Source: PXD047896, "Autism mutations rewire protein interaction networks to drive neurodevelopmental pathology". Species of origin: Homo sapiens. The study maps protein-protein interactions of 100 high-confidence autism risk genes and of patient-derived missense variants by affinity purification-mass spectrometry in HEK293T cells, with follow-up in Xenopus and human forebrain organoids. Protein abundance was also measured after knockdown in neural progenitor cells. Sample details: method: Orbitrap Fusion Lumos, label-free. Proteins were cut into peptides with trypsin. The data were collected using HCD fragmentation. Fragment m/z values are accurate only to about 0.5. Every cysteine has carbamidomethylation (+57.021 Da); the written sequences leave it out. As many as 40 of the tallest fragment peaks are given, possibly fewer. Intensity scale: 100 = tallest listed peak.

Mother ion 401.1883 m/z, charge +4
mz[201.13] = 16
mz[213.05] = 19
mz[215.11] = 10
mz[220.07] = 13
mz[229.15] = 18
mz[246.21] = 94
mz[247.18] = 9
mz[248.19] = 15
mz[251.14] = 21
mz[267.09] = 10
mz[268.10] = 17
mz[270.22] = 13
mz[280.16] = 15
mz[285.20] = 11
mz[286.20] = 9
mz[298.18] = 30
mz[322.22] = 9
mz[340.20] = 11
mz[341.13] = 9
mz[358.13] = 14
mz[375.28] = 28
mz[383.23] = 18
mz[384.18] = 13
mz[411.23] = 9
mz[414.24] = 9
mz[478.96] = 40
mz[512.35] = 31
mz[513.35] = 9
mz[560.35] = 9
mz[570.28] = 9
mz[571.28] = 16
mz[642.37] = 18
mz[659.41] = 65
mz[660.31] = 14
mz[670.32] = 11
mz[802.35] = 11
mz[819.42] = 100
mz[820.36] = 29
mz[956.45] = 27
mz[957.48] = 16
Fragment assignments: 220.07 -> a2 | 246.21 -> y2 | 248.19 -> b2 | 375.28 -> y3 | 383.23 -> b7-H2O++ | 478.96 -> y7++ | 512.35 -> y4 | 513.35 -> y4 13C | 642.37 -> y5-NH3 | 659.41 -> y5 | 660.31 -> y5 13C | 819.42 -> y6 | 820.36 -> y6 13C | 956.45 -> y7 | 957.48 -> y7 13C
Plausible peptides: {"SCLTAIHCFHEAR": "99%"}
Mods: only the fixed ones
Calculated monoisotopic mass: 1600.7239 Da
Precursor mass error: +0.1 ppm
Protein: Tastin (TROAP, Q12815)
Protein positions: 717-729
Taxon: Homo sapiens
Stretches of unproven order: S1-C2, L3-I6, A12-R13